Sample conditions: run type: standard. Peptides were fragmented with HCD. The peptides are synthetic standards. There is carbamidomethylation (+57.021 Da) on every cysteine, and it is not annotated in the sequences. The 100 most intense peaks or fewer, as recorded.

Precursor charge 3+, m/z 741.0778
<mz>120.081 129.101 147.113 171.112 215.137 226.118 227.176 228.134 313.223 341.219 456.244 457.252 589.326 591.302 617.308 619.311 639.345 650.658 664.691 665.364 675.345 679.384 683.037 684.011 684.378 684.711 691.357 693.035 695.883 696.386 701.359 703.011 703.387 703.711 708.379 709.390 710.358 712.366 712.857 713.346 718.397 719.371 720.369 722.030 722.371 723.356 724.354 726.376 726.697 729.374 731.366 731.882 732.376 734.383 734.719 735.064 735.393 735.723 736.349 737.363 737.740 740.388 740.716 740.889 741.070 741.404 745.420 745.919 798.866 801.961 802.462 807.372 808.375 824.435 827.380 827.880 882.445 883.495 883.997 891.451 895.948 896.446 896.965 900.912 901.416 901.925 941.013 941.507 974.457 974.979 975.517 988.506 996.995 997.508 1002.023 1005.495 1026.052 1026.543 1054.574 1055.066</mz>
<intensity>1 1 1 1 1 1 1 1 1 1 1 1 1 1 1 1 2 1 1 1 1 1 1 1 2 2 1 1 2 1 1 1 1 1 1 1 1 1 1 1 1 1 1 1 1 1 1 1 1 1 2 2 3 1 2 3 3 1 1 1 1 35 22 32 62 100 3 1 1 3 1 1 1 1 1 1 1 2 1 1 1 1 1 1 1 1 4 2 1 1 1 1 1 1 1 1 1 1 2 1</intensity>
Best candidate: LGGLDYLVLNHIGGAPAGTRAR
Assignment confidence: 99%
Calculated monoisotopic mass: 2220.2127 Da | Precursor error: -0.5 ppm | Backbone bonds with an ion: 9 of 21 | Observed mass: 2220.212 Da | Order not fixed by the main ion series: N10-R22
Marked peaks:
639.345 y13²⁺
695.883 y14²⁺
745.420 y15²⁺
801.961 y16²⁺
883.495 y17²⁺
941.013 y18²⁺
665.364 y19³⁺
1026.052 y20²⁺
684.378 y20³⁺
1054.574 y21²⁺
171.112 b2
228.134 b3
341.219 b4
456.244 b5
619.311 b6
589.326 b11-H2O²⁺
703.387 b14-NH3²⁺
313.223 a4
735.064 parent-H2O³⁺
226.118 int GAP
684.711 y20³⁺+i
696.386 y14²⁺+i
735.393 parent-H2O³⁺+i
735.723 parent-H2O³⁺+2i
745.919 y15²⁺+i
802.462 y16²⁺+i
883.997 y17²⁺+i
941.507 y18²⁺+i